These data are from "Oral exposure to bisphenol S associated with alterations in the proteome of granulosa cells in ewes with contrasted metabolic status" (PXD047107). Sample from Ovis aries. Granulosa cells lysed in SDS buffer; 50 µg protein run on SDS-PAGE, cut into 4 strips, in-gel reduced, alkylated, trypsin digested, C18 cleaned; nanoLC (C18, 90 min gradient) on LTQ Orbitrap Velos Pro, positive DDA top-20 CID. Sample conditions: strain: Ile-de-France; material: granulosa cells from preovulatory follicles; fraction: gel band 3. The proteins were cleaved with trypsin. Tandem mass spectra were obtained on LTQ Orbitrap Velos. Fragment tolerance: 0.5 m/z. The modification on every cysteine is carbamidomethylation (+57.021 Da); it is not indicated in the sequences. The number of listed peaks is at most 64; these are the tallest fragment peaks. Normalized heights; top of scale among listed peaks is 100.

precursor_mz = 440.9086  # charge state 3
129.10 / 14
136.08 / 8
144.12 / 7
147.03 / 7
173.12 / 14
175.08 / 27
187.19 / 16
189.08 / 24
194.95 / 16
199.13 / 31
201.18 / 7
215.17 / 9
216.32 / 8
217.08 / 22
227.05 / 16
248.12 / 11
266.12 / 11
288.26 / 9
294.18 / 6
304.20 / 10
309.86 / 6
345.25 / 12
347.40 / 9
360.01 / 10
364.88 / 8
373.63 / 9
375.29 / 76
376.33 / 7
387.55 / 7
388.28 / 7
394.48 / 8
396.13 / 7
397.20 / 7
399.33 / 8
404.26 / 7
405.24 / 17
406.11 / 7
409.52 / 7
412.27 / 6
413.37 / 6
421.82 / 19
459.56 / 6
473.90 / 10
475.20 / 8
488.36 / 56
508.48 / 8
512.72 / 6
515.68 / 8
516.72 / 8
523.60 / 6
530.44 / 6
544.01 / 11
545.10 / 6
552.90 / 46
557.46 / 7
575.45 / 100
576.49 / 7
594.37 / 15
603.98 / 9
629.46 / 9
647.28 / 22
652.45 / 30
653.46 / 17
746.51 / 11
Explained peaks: {"y5": 575.45, "y3": 375.29, "y4": 488.36, "y10(2+)": 552.90, "b2-H2O": 199.13, "y1": 175.08, "a2": 189.08, "b6": 647.28, "b2": 217.08, "b7": 746.51, "b9(2+)": 473.90, "b3": 304.20, "y2": 288.26, "b7(2+)": 373.63, "y5-H2O": 557.46, "y3 isotope": 376.33, "y5 isotope": 576.49}
Ranked matches:
#1 DTSKSQVSLSLR (very strong, 99%)
PTMs: none
Molecular formula: C54H97N17O21
Theoretical neutral mass: 1319.7045 Da
Matched intensity: 51%
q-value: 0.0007
Measured neutral mass: 1319.704 Da
Residues the ladder does not order: D1-T2, K4-Q6